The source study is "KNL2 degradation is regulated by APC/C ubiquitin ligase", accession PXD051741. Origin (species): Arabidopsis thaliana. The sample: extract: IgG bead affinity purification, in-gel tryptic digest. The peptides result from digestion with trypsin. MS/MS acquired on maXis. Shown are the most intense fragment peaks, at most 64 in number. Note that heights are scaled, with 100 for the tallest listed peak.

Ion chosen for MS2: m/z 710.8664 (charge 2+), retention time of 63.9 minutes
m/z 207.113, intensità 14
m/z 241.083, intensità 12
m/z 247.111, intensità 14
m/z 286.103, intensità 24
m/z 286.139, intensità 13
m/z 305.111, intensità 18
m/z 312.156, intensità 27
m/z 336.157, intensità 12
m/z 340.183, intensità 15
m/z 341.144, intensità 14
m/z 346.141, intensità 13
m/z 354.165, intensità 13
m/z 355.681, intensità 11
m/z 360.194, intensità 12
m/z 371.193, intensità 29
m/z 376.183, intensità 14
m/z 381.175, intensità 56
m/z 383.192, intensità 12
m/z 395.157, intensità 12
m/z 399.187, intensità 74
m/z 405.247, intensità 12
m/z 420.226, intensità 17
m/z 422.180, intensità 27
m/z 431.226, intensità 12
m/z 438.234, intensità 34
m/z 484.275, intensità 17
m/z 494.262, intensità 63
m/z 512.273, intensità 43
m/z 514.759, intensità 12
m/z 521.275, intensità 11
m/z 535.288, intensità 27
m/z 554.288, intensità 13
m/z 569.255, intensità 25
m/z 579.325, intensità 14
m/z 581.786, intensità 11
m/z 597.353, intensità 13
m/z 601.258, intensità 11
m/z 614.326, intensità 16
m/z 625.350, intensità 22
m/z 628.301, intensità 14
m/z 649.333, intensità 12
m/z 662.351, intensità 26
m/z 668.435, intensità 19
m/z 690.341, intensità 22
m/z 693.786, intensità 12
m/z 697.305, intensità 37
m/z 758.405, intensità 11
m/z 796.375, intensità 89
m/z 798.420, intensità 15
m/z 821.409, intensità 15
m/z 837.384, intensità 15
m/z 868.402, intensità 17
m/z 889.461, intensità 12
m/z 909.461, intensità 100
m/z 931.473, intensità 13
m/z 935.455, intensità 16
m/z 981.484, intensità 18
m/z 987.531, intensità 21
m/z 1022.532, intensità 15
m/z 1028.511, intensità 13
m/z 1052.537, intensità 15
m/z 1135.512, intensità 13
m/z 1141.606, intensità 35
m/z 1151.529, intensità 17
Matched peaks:
ion	m/z
b_3	312.156
a_4	371.193
b_4-H2O	381.175
b_4	399.187
y_3	422.180
a_5	484.275
b_5-H2O	494.262
b_5	512.273
y_4	569.255
b_6	625.350
y_5	697.305
y_6	796.375
y_7	909.461
y_8	1022.532
Candidate sequences:
#1 (+26.02)-LGDSLLVQFSC(+57.02)R (0.90)
PTMs: an acetaldehyde adduct on the N-terminus and carbamidomethylation on C11 | Theoretical neutral mass: 1419.7180 Da | Explained intensity: 44% | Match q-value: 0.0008 | Residues the ladder does not order: L1-D3, S10-R12